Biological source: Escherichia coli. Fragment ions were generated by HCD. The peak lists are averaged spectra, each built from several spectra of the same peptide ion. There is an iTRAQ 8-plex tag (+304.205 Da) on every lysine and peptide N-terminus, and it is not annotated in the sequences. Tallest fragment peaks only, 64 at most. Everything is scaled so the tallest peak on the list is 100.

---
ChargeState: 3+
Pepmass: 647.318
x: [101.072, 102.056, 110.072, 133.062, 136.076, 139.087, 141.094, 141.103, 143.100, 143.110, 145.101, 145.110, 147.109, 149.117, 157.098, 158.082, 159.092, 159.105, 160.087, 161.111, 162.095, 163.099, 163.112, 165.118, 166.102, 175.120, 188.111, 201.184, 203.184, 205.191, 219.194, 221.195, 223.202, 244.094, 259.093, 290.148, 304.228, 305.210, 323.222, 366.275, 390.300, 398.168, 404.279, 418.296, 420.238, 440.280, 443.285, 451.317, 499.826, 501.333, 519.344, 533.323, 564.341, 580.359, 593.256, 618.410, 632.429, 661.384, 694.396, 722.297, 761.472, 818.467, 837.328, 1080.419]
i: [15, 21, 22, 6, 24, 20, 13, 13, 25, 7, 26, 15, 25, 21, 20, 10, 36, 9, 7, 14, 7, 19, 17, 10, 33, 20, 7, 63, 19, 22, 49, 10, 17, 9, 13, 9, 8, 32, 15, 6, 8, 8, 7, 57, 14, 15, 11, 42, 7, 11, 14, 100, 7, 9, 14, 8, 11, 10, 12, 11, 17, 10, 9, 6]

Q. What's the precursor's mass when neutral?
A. Take the m/z, subtract 1.00728, multiply what remains by 3, and you get 1938.932 Da.

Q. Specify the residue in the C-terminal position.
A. Arginine [R].

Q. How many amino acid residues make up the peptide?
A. 14 residues in total.

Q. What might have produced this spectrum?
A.
#1 ITLEVDQDESSEDR, firm

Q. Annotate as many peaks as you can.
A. 175.120 is y1; 290.148 is y2; 593.256 is y5; 722.297 is y6; 837.328 is y7; 1080.419 is y9; 418.296 is b1; 519.344 is b2; 632.429 is b3; 761.472 is b4; 501.333 is b2-18; 390.300 is a1; 101.072 is immonium Q; 102.056 is immonium E; 305.210 is intact tag

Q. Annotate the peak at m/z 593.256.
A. m/z 593.256 = y5; the last 5 residues (SSEDR), charge 1+.

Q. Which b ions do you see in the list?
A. b1, b2, b3 and b4.